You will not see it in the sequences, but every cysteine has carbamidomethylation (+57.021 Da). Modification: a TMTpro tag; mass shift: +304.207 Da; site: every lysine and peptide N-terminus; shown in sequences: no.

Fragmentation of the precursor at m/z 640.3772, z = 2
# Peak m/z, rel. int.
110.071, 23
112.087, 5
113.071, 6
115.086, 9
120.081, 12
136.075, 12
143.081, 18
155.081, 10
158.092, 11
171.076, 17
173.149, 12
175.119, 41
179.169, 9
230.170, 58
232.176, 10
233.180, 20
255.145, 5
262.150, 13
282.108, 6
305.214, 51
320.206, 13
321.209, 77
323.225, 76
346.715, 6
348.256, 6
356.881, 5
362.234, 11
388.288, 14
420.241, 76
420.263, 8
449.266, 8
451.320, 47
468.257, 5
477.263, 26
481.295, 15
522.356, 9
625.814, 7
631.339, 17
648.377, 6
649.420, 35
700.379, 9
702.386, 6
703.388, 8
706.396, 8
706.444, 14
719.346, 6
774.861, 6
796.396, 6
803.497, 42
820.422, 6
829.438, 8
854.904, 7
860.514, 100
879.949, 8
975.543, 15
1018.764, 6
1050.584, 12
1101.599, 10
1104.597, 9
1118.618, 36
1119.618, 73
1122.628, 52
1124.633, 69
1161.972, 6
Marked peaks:
y1	451.320
y3	649.420
y4	706.444
y5	803.497
y6	860.514
b1	420.241
b2	477.263
b4	631.339
b6	829.438
a2	449.266
whole tag	305.214
ID: N[Deamidated]GPGPTK
Chance of being right: 0.99
Next best: none
Mods: deamidation on N1; Precursor mass error: -2.4 ppm; Matched intensity: 32%; Cleavages seen: 5 of 6; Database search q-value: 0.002; Protein: Fibronectin (FN1, P02751); Location: 1671-1677; Order not shown by the fragments: P5-T6

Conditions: Organism(s): Homo sapiens. The peptides result from digestion with trypsin. Spectra were recorded on Orbitrap Exploris 480 using HCD fragmentation.